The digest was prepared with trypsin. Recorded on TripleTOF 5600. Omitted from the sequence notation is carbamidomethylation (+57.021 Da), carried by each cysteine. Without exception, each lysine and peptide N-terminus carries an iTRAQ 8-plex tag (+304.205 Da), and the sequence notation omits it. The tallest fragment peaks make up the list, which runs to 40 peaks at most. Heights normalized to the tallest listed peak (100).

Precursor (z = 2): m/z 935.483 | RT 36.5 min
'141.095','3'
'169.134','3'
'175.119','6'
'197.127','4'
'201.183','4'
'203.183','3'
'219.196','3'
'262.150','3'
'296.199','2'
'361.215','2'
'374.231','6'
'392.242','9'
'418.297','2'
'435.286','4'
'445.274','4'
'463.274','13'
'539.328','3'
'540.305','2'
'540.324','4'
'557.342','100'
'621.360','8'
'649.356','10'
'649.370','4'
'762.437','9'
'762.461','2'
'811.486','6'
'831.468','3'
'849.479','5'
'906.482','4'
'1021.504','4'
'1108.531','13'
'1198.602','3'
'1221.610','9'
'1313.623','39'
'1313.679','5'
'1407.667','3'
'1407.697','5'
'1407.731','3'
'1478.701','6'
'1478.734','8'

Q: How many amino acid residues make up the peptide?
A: The peptide is 14 residues long.

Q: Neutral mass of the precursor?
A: In daltons, 1868.951, from (m/z − 1.00728) × 2.

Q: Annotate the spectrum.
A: {"175.12": "y1", "262.15": "y2", "361.22": "y3", "557.34": "y5", "1021.50": "y9", "1108.53": "y10", "1221.61": "y11", "1407.70": "y12", "1478.73": "y13", "392.24": "b1", "463.27": "b2", "649.36": "b3", "762.44": "b4", "849.48": "b5", "906.48": "b6", "1198.60": "b8", "1313.62": "b9", "539.33": "y5-H2O", "540.31": "y5-NH3", "445.27": "b2-H2O", "831.47": "b5-H2O", "435.29": "a2", "621.36": "a3", "169.13": "int(PV-CO)", "197.13": "int(PV)"}

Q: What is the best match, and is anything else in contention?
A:
- SAWLSGYEDPVVSR | secure

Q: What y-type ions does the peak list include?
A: y1, y2, y3, y5, y9, y10, y11, y12 and y13.

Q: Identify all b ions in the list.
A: b1, b2, b3, b4, b5, b6, b8 and b9.

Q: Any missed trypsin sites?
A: Count: 0.